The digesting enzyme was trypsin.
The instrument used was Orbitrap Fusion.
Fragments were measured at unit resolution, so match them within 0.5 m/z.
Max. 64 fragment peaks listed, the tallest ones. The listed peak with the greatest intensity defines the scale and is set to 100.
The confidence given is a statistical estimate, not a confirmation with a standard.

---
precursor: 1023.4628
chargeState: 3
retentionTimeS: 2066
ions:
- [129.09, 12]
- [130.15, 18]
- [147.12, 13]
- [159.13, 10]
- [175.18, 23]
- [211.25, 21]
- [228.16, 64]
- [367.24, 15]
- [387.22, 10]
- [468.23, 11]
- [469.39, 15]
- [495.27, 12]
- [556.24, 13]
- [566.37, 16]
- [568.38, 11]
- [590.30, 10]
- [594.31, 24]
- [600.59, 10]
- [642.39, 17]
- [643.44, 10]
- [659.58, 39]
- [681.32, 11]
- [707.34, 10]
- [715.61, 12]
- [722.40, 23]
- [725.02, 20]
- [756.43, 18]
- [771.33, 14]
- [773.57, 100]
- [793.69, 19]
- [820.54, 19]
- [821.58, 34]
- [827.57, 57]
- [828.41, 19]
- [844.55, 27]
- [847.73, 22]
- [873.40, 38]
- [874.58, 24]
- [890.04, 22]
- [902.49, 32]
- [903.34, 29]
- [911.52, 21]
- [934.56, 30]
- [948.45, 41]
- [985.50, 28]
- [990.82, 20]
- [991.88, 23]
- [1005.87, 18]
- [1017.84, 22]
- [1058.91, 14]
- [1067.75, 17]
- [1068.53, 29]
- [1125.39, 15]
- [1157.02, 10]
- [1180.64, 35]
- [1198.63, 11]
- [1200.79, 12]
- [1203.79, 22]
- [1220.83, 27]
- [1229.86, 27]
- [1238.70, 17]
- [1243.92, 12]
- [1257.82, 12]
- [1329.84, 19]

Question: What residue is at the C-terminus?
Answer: K = lysine.

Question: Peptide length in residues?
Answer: Residue count: 27.

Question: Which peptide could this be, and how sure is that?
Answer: VQATGHQVIWQC[Carbamidomethyl]DPMHGNTHESSTGYK 0.99

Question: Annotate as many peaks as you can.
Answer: 129.09 y(1)-H2O, 130.15 y(1)-NH3, 147.12 y(1), 159.13 imm(W), 228.16 b(2), 367.24 y(3), 468.23 y(4), 566.37 a(6), 594.31 b(6), 642.39 y(6), 659.58 y(12)^2, 722.40 b(7), 725.02 y(13)^2, 771.33 y(7), 773.57 y(14)^2, 821.58 b(8), 934.56 b(9), 990.82 y(26)^3, 1017.84 precursor-H2O^3, 1180.64 y(11), 1257.82 b(22)^2

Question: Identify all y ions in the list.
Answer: y1, y3, y4, y6, y7, y11, y12, y13, y14 and y26.

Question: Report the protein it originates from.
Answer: Phospho-2-dehydro-3-deoxyheptonate aldolase AroG (aroG, A0R033), residues 356 to 382.

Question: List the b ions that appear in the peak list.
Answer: b2, b6, b7, b8, b9 and b22.

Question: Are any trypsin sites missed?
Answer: No, none.